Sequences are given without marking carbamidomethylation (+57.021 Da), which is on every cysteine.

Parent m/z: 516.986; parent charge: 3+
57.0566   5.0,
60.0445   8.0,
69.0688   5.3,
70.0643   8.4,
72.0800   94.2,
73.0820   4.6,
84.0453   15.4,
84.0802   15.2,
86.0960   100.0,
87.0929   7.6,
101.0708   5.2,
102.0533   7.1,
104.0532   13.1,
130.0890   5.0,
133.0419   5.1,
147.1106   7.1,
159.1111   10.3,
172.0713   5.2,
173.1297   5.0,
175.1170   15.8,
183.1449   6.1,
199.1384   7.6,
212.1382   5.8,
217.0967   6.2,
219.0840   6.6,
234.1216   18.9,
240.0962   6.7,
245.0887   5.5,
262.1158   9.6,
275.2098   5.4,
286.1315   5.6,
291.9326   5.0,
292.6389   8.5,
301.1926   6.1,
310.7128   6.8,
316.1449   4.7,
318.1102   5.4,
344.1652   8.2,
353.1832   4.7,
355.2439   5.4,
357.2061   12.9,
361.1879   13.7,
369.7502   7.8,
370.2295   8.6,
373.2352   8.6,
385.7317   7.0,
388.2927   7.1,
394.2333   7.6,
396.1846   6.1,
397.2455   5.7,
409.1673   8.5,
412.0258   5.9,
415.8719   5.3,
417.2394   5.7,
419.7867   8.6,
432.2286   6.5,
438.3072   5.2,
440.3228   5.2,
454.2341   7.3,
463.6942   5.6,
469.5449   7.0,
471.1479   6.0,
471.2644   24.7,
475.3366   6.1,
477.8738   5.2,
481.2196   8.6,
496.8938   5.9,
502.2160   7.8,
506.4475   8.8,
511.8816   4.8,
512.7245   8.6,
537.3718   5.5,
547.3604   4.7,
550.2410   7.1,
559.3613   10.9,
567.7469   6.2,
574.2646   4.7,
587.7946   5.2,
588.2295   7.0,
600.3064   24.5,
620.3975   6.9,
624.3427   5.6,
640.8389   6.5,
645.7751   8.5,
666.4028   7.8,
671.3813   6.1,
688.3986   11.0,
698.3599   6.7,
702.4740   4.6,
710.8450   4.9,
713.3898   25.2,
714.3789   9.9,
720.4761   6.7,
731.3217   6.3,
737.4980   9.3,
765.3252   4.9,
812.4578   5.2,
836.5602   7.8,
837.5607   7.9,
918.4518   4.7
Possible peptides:
#1 VKIPVTVVIEQAPR (confidence 99%)
Modified residues: none
Formula: C71H125N19O19
Theoretical neutral mass: 1547.9399 Da
Share of listed intensity explained: 45%
Bonds covered: 7 of 13
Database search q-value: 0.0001
Measured neutral mass: 1547.936 Da
Stretches of unproven order: V1-P4, T6-V7, Q11-P13
Ion assignments: 175.1170 y1; 471.2644 y4; 600.3064 y5; 713.3898 y6; 357.2061 y6++; 812.4578 y7; 438.3072 b4; 537.3718 b5; 737.4980 b7; 836.5602 b8; 454.2341 y4-NH3; 620.3975 b6-H2O; 310.7128 b6-H2O++; 720.4761 b7-NH3; 397.2455 PVTV internal; 70.0643 Imm-P; 72.0800 Imm-V; 84.0453 Imm-E-H2O; 84.0802 Imm-K-NH3; 86.0960 Imm-L/I; 101.0708 Imm-Q; 102.0533 Imm-E; 73.0820 Imm-V 13C; 837.5607 b8 13C

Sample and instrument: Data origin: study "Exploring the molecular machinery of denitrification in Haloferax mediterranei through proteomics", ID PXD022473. The sample was prepared from Haloferax mediterranei ATCC 33500. Proteins were cut into peptides with trypsin. Method used for fragmentation: CID.